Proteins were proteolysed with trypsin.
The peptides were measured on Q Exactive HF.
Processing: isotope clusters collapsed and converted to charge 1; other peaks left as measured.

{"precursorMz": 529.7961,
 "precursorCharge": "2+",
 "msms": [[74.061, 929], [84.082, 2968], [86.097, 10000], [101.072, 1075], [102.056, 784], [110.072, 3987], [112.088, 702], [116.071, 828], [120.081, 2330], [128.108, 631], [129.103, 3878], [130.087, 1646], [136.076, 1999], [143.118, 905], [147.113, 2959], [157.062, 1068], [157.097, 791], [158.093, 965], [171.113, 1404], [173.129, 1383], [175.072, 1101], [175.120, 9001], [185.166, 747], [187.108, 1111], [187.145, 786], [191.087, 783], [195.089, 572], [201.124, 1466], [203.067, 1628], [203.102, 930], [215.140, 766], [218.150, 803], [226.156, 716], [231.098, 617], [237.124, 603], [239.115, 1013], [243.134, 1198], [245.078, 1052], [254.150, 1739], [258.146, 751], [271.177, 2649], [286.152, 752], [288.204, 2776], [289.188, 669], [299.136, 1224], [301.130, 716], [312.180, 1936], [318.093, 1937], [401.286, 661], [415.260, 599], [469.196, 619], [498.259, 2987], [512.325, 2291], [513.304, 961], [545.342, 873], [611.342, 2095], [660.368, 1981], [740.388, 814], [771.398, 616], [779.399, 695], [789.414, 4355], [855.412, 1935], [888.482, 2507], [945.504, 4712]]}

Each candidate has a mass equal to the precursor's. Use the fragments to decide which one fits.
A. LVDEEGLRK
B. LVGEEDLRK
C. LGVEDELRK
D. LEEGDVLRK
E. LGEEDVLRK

C = LGVEDELRK. b and y ions with a match: 2 for A, 4 for B, 7 for C, 3 for D and 4 for E.

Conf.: 99%
Fragment ions: [(84.082, "imm K-NH3"), (86.097, "imm L/I"), (102.056, "imm E"), (112.088, "imm R-NH3"), (129.103, "y_1-H2O"), (130.087, "y_1-NH3"), (143.118, "a_2"), (147.113, "y_1"), (171.113, "b_2"), (545.342, "y_4"), (660.368, "y_5"), (771.398, "y_6-H2O"), (789.414, "y_6"), (888.482, "y_7"), (945.504, "y_8")]